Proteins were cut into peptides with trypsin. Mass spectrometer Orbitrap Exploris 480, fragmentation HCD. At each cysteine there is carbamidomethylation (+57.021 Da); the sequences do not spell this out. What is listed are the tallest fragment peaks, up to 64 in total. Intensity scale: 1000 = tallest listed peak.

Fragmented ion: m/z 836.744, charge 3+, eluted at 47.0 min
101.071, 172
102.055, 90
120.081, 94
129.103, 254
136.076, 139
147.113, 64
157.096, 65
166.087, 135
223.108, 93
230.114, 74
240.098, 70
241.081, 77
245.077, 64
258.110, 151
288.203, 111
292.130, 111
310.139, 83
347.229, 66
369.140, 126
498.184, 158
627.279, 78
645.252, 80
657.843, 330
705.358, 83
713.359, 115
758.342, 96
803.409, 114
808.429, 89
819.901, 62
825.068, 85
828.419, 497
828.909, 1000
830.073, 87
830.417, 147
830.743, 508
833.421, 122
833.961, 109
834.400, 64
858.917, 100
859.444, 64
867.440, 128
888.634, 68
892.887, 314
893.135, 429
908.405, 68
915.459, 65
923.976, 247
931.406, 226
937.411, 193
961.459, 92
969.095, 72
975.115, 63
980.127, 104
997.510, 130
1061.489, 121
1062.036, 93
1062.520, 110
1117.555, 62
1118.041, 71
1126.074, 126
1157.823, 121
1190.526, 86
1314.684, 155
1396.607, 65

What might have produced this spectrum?
QEQEFLQYQPQKQQGGTQSQK
Confidence in the match: 0.99

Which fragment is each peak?
101.071 [a1], 102.055 [imm(E)], 120.081 [imm(F)], 129.103 [y1-H2O], 136.076 [imm(Y)], 147.113 [y1], 230.114 [a2], 240.098 [b2-H2O], 241.081 [b2-NH3], 258.110 [b2], 292.130 [internal-QY], 369.140 [b3-NH3], 498.184 [b4-NH3], 645.252 [b5-NH3], 657.843 [y12^2], 705.358 [y7], 713.359 [y13-NH3^2], 758.342 [b6-NH3], 803.409 [y14^2], 830.743 [p-H2O^3], 833.421 [y8], 858.917 [y15-NH3^2], 867.440 [y15^2], 915.459 [y16-NH3^2], 923.976 [y16^2], 961.459 [y9], 997.510 [y17^2], 1062.036 [y18^2], 1117.555 [y19-NH3^2], 1126.074 [y19^2], 1314.684 [y12]